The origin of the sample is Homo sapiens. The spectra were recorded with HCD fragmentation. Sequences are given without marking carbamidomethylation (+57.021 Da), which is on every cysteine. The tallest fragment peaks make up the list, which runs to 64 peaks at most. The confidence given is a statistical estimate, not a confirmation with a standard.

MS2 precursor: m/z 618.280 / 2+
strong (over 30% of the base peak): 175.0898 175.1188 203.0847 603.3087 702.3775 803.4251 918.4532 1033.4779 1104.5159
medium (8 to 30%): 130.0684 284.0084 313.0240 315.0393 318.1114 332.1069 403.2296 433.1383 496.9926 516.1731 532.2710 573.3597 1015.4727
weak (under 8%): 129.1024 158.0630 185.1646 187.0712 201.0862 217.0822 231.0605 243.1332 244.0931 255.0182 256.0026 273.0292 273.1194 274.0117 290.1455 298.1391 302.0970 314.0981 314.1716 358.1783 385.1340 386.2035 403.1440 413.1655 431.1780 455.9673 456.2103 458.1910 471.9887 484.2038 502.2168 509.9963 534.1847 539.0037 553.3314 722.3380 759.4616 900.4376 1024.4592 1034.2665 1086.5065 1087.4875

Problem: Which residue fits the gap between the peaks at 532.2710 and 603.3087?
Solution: The separation is 71.0377, consistent with alanine (A) at residue mass 71.0371.

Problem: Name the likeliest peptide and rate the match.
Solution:
#1 MADDTVAELDR [near certain]

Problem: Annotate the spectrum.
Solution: 175.0898 [a2], 175.1188 [y1], 187.0712 [internal AD], 201.0862 [internal AE], 203.0847 [b2], 217.0822 [internal DT], 231.0605 [internal DD], 243.1332 [internal EL], 273.1194 [y2-NH3], 290.1455 [y2], 302.0970 [internal ADD], 314.0981 [internal DDT-H2O], 314.1716 [internal AEL], 318.1114 [b3], 332.1069 [internal DDT], 386.2035 [y3-NH3], 403.1440 [internal ADDT], 403.2296 [y3], 431.1780 [internal DDTV], 433.1383 [b4], 516.1731 [b5-H2O], 532.2710 [y4], 534.1847 [b5], 603.3087 [y5], 702.3775 [y6], 803.4251 [y7], 900.4376 [y8-H2O], 918.4532 [y8], 1015.4727 [y9-H2O], 1033.4779 [y9], 1086.5065 [y10-H2O], 1087.4875 [y10-NH3], 1104.5159 [y10]

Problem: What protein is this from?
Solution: Ribosome-recycling factor, mitochondrial (MRRF, Q96E11), residues 241 to 251.

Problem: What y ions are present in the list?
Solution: y1, y2, y3, y4, y5, y6, y7, y8, y9 and y10.